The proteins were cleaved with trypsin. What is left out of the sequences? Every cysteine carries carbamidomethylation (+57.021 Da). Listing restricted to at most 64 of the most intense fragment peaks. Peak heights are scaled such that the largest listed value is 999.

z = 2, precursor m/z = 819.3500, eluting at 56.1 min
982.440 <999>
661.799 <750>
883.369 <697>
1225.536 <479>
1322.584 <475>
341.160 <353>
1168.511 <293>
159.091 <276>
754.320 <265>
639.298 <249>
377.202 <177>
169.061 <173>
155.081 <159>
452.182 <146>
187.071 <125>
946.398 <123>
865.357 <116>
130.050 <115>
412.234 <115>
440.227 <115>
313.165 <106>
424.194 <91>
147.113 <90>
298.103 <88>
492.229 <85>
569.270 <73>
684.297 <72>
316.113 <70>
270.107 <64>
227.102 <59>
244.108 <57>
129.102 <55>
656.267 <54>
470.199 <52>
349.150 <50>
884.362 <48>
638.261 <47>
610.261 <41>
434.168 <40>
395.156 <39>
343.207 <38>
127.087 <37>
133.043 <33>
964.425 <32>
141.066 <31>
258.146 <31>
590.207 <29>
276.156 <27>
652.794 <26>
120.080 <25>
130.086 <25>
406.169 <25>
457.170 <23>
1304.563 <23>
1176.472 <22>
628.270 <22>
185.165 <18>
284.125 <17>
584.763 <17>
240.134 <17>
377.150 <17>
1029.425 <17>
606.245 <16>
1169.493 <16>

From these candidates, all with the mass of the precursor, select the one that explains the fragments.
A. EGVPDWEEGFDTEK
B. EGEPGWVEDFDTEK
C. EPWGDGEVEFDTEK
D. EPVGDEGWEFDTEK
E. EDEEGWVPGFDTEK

The peptide is EGEPGWVEDFDTEK (B).

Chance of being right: 0.99
Peaks accounted for: 147.11 = y(1) | 276.16 = y(2) | 377.20 = y(3) | 492.23 = y(4) | 639.30 = y(5) | 754.32 = y(6) | 883.37 = y(7) | 982.44 = y(8) | 1168.51 = y(9) | 584.76 = y(9)^2 | 1225.54 = y(10) | 1322.58 = y(11) | 661.80 = y(11)^2 | 187.07 = b(2) | 316.11 = b(3) | 656.27 = b(6) | 129.10 = y(1)-H2O | 130.09 = y(1)-NH3 | 258.15 = y(2)-H2O | 865.36 = y(7)-H2O | 964.43 = y(8)-H2O | 1304.56 = y(11)-H2O | 652.79 = y(11)-H2O^2 | 169.06 = b(2)-H2O | 298.10 = b(3)-H2O | 395.16 = b(4)-H2O | 452.18 = b(5)-H2O | 638.26 = b(6)-H2O | 628.27 = a(6) | 127.09 = int(PG-CO) | 155.08 = int(PG) | 227.10 = int(EP) | 244.11 = int(GW) | 284.13 = int(GEP) | 341.16 = int(PGW) | 440.23 = int(PGWV) | 470.20 = int(EPGW) | 569.27 = int(PGWVE) | 684.30 = int(PGWVED) | 120.08 = imm(F) | 159.09 = imm(W)